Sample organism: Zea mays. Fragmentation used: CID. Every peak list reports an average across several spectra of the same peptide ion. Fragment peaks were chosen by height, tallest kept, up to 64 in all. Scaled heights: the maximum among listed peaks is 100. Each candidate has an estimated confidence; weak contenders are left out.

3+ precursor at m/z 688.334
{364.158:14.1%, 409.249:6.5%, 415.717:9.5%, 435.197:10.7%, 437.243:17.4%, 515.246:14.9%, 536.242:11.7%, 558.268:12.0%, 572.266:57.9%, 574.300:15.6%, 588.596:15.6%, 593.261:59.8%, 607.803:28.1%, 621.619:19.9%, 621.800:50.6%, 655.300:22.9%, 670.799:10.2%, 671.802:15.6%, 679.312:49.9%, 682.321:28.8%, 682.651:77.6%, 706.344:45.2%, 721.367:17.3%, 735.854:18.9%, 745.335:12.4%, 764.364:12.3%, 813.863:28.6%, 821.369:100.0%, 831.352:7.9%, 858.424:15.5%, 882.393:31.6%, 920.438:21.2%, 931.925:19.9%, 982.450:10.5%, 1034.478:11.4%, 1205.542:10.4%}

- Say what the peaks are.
  - 364.158: y3
- 409.249: a4
- 435.197: y4
- 437.243: b4
- 515.246: b9++
- 536.242: y5
- 572.266: b10++
- 574.300: b5
- 588.596: y16+++
- 593.261: y6
- 621.619: y17+++
- 621.800: b11++
- 655.300: y18+++
- 670.799: b12-NH3++
- 671.802: y13++
- 679.312: b12++
- 682.321: prec-H2O+++
- 682.651: prec-NH3+++
- 706.344: y7
- 721.367: b6
- 735.854: b13++
- 745.335: y14++
- 764.364: b14++
- 813.863: y15++
- 821.369: y8
- 858.424: b7
- 882.393: y16++
- 920.438: y9
- 931.925: y17++
- 982.450: y18++
- 1034.478: y10
- 1205.542: y12

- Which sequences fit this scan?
  VTVHHFHGNNVDLGTAC[Carbamidomethyl]GK - 99%